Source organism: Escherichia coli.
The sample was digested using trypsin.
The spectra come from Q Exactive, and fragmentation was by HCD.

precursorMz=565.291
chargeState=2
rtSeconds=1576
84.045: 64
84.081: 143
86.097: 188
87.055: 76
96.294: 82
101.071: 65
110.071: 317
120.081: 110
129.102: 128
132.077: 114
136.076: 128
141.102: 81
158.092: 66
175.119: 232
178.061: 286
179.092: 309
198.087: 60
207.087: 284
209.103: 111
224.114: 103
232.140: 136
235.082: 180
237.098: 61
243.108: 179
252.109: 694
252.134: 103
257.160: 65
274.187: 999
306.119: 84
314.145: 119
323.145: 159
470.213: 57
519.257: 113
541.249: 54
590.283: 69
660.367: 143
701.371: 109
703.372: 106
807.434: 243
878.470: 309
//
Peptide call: [Carbamidomethyl]-GHAFAVTDVR (possible, 50%); or GH[Carbamidomethyl]AFAVTDVR (unlikely, 20%)
Localization is not certain.
Precursor neutral mass: 1128.567 Da
Peaks accounted for under the best match:
a1+	87.055
imm. H	110.071
imm. F	120.081
y1-NH3+	158.092
y1+	175.119
int(HA)	209.103
a2+	224.114
b2+	252.109
y2-NH3+	257.160
y2+	274.187
b3+	323.145
b4+	470.213
b5+	541.249
y6+	660.367
y7+	807.434
y8+	878.470